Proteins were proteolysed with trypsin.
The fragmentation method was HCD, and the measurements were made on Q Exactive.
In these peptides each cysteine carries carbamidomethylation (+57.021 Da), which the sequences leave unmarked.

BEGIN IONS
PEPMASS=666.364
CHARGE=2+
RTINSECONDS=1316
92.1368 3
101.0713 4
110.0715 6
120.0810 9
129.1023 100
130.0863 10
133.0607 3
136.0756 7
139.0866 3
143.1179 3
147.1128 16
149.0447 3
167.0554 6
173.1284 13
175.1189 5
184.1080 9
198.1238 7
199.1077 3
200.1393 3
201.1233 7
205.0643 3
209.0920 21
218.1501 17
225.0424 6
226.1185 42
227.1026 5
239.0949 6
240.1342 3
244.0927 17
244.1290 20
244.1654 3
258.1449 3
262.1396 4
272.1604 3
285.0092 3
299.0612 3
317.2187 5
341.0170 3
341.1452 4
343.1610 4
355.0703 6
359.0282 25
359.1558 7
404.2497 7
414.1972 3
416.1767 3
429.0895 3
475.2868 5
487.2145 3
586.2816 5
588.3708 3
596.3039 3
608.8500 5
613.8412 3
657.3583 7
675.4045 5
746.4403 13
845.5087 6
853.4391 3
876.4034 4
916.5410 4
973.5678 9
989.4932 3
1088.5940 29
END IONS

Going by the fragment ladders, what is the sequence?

The precursor has m/z 666.364 and charge 2+, which gives a neutral mass of 1330.713 Da.

y series from the C-terminal end, starting value H2O + H+ (19.018):
y1 147.1128: +128.0950 = K
y2 218.1501: +71.0373 = A
y3 317.2187: +99.0686 = V
y4 404.2497: +87.0310 = S
y5 475.2868: +71.0371 = A
y6 588.3708: +113.0840 = L/I
y7 675.4045: +87.0337 = S
y8 746.4403: +71.0358 = A
y9 845.5087: +99.0684 = V
y10 916.5410: +71.0323 = A
y11 973.5678: +57.0268 = G
y12 1088.5940: +115.0262 = a mass that would fit D
What is left from the last y ion to MH+: 243.13 = a gap, perhaps D + K, or R + S

b ions: N-terminus first, starting mass one proton (1.007):
b2 244.1290: +243.1217 = a gap, perhaps D + K, or R + S
b3 359.1558: +115.0268 = a mass that would fit D
b4 416.1767: +57.0209 = G
b5 487.2145: +71.0378 = A
b6 586.2816: +99.0671 = V

These steps get as far as [gap 243.1217][gap 115.0268]GAVASLASVAK, leaving the gaps open. Leu and Ile weigh the same, so both are written L.

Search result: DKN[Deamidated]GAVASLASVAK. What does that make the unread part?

243.1217: DK, 243.122 by calculation
115.0268: N[Deamidated], 115.027 by calculation
Total: 1330.709 Da calculated, 1330.713 Da from the precursor.

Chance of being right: 0.99
Peak annotations: 129.1023 y1-H2O; 130.0863 y1-NH3; 147.1128 y1; 200.1393 y2-H2O; 201.1233 y2-NH3; 218.1501 y2; 226.1185 b2-H2O; 227.1026 b2-NH3; 240.1342 VAS-H2O internal; 244.0927 N[Deamidated]GA internal; 244.1290 b2; 258.1449 VAS internal; 272.1604 ASL internal; 317.2187 y3; 341.1452 b3-H2O; 343.1610 N[Deamidated]GAV internal; 359.1558 b3; 404.2497 y4; 416.1767 b4; 475.2868 y5; 487.2145 b5; 586.2816 b6; 588.3708 y6; 608.8500 y13^2; 657.3583 parent-H2O^2; 675.4045 y7; 746.4403 y8; 845.5087 y9; 916.5410 y10; 973.5678 y11; 1088.5940 y12